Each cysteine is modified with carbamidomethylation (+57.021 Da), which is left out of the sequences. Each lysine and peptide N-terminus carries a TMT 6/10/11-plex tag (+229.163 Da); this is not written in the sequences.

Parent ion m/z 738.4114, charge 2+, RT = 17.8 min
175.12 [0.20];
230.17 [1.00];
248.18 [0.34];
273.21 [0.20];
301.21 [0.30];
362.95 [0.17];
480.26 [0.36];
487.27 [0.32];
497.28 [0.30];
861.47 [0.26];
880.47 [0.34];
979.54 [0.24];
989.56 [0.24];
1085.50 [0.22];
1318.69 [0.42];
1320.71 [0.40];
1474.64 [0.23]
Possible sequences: {"AGEAGPPAVPGPAR": "very likely"}
Formula: C62[13C]4H107N18[15N]O19 | Calculated monoisotopic mass: 1474.8095 Da | Error: -0.9 ppm | Explained intensity: 63% | Backbone bonds with an ion: 5 of 13 | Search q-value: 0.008 | Species: Homo sapiens | Observed mass: 1474.808 Da | Order not shown by the fragments: G2-E3, A4-A8, P10-A13
Interpreted peaks:
175.12: y(1)
497.28: y(5)
989.56: y(11)
301.21: b(1)
487.27: b(3)
880.47: b(8)
979.54: b(9)
480.26: y(5)-NH3
273.21: a(1)
230.17: cleaved tag

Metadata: The biological material was derived from Homo sapiens. Experimental condition: material: vitreous humor. Digestion enzyme: trypsin. Acquisition details: instrument Orbitrap Exploris 480, fragmentation HCD.